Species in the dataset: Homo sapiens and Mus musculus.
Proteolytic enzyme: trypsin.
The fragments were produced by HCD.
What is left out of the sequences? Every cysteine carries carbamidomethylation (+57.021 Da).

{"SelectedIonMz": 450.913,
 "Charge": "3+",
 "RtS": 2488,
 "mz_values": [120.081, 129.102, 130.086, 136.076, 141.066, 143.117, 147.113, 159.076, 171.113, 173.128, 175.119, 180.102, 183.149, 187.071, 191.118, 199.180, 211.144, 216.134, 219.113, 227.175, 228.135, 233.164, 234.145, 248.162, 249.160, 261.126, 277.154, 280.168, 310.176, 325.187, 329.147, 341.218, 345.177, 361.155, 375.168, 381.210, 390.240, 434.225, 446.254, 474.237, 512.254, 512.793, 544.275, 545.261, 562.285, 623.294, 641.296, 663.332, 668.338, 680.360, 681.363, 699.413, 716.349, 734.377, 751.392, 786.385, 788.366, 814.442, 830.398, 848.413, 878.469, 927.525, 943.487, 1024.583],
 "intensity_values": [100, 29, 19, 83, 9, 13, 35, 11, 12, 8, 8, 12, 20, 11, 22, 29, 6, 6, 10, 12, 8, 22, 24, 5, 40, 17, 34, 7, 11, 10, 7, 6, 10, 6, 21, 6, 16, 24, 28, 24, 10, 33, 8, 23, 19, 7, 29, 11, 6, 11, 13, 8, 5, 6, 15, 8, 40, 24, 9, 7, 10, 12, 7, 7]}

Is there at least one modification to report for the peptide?
The answer is no.

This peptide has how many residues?
It contains 12 residues.

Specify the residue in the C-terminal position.
Lysine (K)

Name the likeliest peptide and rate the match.
1) YLILNATQAESK	0.99

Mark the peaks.
129.102 y1-H2O, 130.086 y1-NH3, 136.076 imm. Y, 147.113 y1, 216.134 y2-H2O, 234.145 y2, 249.160 a2, 277.154 b2, 329.147 QAE internal, 341.218 ILN internal, 345.177 y3-H2O, 390.240 b3, 434.225 y4, 544.275 y5-H2O, 545.261 y5-NH3, 562.285 y5, 663.332 y6, 734.377 y7, 830.398 y8-H2O, 848.413 y8, 943.487 y9-H2O
Likely co-fragmented peptide: IM[Oxidation]NVIGEPIDERGPIK [z=4] - 261.126 b2, 375.168 b3, 474.237 b4, 699.413 y6, 814.442 y7, 927.525 y8, 1024.583 y9